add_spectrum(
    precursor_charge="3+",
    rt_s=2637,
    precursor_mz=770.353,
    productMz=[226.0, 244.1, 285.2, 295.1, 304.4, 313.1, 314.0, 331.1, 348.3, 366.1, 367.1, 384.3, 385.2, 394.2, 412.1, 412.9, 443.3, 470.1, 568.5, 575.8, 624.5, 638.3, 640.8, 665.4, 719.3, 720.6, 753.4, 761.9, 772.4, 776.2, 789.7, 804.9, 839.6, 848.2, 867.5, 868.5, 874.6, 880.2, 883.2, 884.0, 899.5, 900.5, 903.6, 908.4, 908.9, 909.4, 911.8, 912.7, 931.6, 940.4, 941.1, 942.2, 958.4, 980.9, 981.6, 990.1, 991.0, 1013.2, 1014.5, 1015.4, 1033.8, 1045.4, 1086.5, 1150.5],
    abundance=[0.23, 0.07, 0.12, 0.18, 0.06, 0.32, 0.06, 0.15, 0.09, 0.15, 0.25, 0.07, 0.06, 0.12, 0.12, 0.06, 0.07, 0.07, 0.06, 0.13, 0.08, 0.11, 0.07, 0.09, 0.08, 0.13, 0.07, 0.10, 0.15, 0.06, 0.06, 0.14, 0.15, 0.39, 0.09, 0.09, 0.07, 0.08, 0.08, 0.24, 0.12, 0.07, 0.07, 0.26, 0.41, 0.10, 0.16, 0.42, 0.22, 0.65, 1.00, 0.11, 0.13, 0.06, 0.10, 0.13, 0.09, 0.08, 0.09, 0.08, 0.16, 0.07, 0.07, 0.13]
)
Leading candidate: ENSVGGASGLTGEHFNSTIM[Oxidation]ER (almost certain, 99%)
Mods: oxidation on M20; Formula: C94H149N29O37S; Matched intensity: 36%; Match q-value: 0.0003; Neutral mass: 2308.037 Da; Cleavage: one end was not made by the enzyme; Order not fixed by the main ion series: E1-N2, T11-E13, H14-S17, T18-R22
Peak annotations: 665.4 [y5]; 1150.5 [y9]; 575.8 [y9²⁺]; 719.3 [y12²⁺]; 776.2 [y13²⁺]; 804.9 [y14²⁺]; 848.2 [y15²⁺]; 883.2 [y16²⁺]; 911.8 [y17²⁺]; 940.4 [y18²⁺]; 990.1 [y19²⁺]; 1033.8 [y20²⁺]; 244.1 [b2]; 331.1 [b3]; 931.6 [y18-H2O²⁺]; 980.9 [y19-H2O²⁺]; 313.1 [b3-H2O]; 412.1 [b4-H2O]; 470.1 [b5-NH3]; 226.0 [b2-H2O or y3²⁺]

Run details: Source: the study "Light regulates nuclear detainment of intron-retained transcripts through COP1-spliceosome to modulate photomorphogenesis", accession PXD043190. Origin (species): Arabidopsis thaliana. The sample: genotype: DCS5 overexpression (YFP tag); treatment: immunoprecipitation bait DCS5 (YFP tag). The protease used was trypsin. Note that the data were acquired on Orbitrap Fusion with HCD fragmentation. Expect fragment mass errors of up to 0.5 m/z.